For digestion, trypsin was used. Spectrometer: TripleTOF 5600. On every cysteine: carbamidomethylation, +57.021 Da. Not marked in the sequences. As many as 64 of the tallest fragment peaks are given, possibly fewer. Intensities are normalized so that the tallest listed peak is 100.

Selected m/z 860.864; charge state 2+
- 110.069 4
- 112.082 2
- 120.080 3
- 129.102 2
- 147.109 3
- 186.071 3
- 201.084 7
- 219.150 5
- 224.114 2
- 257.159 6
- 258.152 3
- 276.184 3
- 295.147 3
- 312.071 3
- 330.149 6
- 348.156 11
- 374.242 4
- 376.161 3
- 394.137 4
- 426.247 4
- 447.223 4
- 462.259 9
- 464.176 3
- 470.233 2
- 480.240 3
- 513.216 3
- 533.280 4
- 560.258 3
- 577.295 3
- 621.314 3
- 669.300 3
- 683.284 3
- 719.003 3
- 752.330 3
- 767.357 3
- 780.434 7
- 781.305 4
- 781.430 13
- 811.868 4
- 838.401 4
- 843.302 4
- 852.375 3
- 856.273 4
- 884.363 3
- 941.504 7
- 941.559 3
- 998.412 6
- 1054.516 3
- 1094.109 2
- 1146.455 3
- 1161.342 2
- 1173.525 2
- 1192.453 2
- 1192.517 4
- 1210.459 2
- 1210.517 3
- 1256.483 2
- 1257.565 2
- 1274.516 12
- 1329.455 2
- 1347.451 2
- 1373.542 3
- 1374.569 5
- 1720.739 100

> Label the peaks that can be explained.
ion	m/z
imm. F	120.080
y1-H2O	129.102
b2	201.084
y2-H2O	257.159
b3-H2O	330.149
b3	348.156
y3	374.242
b4	447.223
y6	767.357
y7	838.401
y8	998.412
y10-H2O	1256.483
y10	1274.516
b11-H2O	1329.455

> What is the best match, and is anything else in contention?
EAFVEM[Oxidation]CADDYVQK
Certainty: almost certain, 99%
Not ruled out: n/a

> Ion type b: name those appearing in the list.
b2, b3 and b4.

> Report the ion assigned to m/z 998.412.
The ion y8 gives the peak at m/z 998.412; it corresponds to the last 8 residues (CADDYVQK), charge 1+.